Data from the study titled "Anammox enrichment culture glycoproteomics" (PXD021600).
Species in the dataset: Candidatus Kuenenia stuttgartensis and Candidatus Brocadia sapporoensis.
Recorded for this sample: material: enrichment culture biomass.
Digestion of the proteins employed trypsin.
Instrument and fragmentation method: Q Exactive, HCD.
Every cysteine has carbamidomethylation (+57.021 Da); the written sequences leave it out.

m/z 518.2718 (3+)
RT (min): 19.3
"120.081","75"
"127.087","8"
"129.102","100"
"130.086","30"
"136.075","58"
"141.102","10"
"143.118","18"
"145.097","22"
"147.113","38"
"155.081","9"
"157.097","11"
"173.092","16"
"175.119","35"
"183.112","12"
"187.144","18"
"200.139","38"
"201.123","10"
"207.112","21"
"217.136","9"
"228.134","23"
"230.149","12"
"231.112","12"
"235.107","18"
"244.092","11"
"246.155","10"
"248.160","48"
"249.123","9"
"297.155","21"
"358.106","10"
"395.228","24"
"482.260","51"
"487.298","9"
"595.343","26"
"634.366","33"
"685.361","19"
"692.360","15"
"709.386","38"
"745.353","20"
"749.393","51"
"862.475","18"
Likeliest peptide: LKEMDAGVNLSFTK
Certainty: 99%
Molecular formula: C68H113N17O22S; Share of listed intensity explained: 50%; Backbone bonds with an ion: 7 of 13; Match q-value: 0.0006; Protein: Hydroxylamine oxidoreductase (hao, Q1PX48); Measured neutral mass: 1551.794 Da; Order taken from the database: L1-G7
Ion assignments: 129.102 [y1-H2O]; 120.081 [imm(F)]; 482.260 [y4]; 248.160 [y2]; 147.113 [y1]; 709.386 [y6]; 130.086 [y1-NH3]; 595.343 [y5]; 395.228 [y3]; 228.134 [AGV internal]; 745.353 [b7]; 692.360 [y6-NH3]; 230.149 [y2-H2O]; 244.092 [DAG internal]